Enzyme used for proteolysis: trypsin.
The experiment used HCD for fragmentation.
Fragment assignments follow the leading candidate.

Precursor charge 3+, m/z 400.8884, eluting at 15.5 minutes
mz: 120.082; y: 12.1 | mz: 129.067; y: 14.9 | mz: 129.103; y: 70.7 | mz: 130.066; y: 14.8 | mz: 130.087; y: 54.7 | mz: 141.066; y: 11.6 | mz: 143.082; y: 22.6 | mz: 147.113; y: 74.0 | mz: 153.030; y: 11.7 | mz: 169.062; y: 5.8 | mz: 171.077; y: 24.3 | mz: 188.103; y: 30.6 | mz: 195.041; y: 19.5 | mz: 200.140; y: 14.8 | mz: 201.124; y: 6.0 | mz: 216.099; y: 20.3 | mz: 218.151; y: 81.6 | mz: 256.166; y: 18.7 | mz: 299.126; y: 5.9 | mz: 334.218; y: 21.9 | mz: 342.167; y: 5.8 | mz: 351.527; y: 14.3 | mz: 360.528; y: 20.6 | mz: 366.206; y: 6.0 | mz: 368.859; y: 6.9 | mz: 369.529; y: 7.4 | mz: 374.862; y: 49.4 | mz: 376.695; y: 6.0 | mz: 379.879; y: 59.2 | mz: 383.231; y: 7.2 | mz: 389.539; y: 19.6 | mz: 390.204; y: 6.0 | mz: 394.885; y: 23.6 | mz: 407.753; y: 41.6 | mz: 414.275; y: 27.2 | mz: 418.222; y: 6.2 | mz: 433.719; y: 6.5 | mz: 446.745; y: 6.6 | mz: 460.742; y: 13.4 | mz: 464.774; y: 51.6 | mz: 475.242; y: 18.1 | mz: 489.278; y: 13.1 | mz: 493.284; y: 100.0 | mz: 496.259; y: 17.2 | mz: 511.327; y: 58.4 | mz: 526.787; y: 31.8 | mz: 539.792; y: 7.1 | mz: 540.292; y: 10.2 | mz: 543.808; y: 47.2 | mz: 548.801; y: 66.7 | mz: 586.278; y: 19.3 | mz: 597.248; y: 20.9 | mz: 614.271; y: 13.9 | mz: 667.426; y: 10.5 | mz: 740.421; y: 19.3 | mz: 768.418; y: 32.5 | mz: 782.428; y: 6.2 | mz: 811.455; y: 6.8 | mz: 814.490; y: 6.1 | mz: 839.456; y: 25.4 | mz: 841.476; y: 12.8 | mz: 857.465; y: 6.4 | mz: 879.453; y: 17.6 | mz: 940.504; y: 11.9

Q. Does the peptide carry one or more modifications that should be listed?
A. No modification to report.

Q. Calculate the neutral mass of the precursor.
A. Neutral mass: 1199.643 Da; formula: (m/z − 1.00728) × 3.

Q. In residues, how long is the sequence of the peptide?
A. Residue count: 11.

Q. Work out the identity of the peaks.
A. 147.113 = y1, 218.151 = y2, 414.275 = y4, 511.327 = y5, 256.166 = y5++, 667.426 = y6, 334.218 = y6++, 814.490 = y7, 407.753 = y7++, 464.774 = y8++, 493.284 = y9++, 543.808 = y10++, 216.099 = b2, 129.103 = y1-H2O, 130.087 = y1-NH3, 200.140 = y2-H2O, 201.124 = y2-NH3, 433.719 = b8-H2O++, 188.103 = a2, 394.885 = precursor-H2O+++, 418.222 = internal NFR, 475.242 = internal GNFR, 120.082 = Imm-F

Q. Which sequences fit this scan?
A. NTGNFRPPVAK - confident, 99%

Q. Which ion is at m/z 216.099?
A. The peak at m/z 216.099 is the ion b2, which here means the first 2 residues (NT), charge 1+.

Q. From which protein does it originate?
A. Inactive tyrosine-protein kinase PEAK1 (PEAK1, Q9H792), residues 57 to 67.

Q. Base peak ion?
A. m/z 493.284 is assigned as y9++, that is, the last 9 residues (GNFRPPVAK), charge 2+.

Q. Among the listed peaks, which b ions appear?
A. b2.